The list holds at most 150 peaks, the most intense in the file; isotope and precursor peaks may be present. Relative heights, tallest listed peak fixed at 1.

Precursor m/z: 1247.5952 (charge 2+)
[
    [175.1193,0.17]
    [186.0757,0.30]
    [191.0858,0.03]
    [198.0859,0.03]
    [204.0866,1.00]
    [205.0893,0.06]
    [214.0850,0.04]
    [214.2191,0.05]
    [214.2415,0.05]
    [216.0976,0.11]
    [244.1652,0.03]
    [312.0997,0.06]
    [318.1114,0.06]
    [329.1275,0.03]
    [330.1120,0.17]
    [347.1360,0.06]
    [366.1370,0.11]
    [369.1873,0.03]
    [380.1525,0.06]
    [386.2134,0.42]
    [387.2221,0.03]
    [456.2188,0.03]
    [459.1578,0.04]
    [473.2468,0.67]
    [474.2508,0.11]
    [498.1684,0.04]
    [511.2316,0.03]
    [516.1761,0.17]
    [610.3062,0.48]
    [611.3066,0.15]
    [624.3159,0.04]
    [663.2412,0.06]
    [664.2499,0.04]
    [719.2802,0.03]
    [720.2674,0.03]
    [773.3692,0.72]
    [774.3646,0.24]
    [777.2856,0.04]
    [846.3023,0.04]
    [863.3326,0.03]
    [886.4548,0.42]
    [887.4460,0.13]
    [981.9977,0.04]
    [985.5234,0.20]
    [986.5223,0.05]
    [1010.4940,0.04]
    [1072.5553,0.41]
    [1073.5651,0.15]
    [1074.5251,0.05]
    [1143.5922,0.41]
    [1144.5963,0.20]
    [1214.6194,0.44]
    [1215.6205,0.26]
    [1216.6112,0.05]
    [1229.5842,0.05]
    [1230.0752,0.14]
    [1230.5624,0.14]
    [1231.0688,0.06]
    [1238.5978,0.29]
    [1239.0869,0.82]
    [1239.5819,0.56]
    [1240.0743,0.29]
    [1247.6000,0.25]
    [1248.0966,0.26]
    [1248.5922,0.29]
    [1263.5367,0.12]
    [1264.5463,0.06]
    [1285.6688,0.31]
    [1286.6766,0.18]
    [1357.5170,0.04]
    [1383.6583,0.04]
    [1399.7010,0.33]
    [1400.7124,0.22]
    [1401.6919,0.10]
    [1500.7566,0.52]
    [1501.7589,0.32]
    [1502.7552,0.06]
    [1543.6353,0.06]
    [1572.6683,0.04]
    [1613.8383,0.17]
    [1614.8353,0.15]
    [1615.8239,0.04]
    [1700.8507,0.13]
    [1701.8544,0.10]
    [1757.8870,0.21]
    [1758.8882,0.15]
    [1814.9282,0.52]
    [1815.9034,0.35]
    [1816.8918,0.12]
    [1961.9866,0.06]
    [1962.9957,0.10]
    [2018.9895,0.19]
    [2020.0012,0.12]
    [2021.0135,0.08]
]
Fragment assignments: 175.1193 = y1 +R, 386.2134 = y3 +PN, 473.2468 = y4 +S, 610.3062 = y5 +H, 773.3692 = y6 +Y, 886.4548 = y7 +I, 985.5234 = y8 +V, 1072.5553 = y9 +S, 1143.5922 = y10 +A, 1214.6194 = y11 +A, 1285.6688 = y12 +A, 1399.7010 = y13 +N, 1500.7566 = y14 +T, 1613.8383 = y15 +L, 1757.8870 = y17 +GS, 1814.9282 = y18 +G, 1961.9866 = y19 +F, 2018.9895 = y20 +G, 1074.5251 = y21++ +E, 216.0976 = b2 +QS, 347.1360 = b3 +M, 369.1873 = y3-NH3, 456.2188 = y4-NH3, 198.0859 = b2-H2O, 329.1275 = b3-H2O, 330.1120 = b3-NH3, 459.1578 = b4-NH3, 516.1761 = b5-NH3, 663.2412 = b6-NH3, 719.2802 = b7-H2O, 720.2674 = b7-NH3, 777.2856 = b8-NH3, 863.3326 = b9-H2O, 1263.5367 = b13-NH3, 1238.5978 = p-H2O++, 1239.0869 = p-NH3++, 1247.6000 = p++, 318.1114 = MEG internal, 474.2508 = y4 13C, 611.3066 = y5 13C, 664.2499 = b6-NH3 13C, 986.5223 = y8 13C, 1073.5651 = y9 13C, 1144.5963 = y10 13C, 1215.6205 = y11 13C, 1239.5819 = p-NH3++ 13C, 1240.0743 = p-NH3++ 13C2, 1248.0966 = p++ 13C, 1248.5922 = p++ 13C2, 1264.5463 = b13-NH3 13C, 1286.6766 = y12 13C, 1400.7124 = y13 13C, 1501.7589 = y14 13C, 1502.7552 = y14 13C2, 1614.8353 = y15 13C, 1758.8882 = y17 13C, 1962.9957 = y19 13C, 2020.0012 = y20 13C, 2021.0135 = y20 13C2
Best candidate: QSMEGFGGSLTNAAASVIYHSPNR
Estimated confidence: confident, 99%
Chemical formula: C106H164N32O36S; Calculated monoisotopic mass: 2493.1707 Da; Precursor error: +2.1 ppm; Bonds covered: 20 of 23; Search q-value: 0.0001; Observed mass: 2493.176 Da; Order not fixed by the main ion series: Q1-S2, G8-S9, P22-N23

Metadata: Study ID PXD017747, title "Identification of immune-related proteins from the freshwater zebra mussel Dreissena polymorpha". Organism of origin: Dreissena polymorpha. Protease: trypsin. The instrument in this experiment was Q Exactive HF.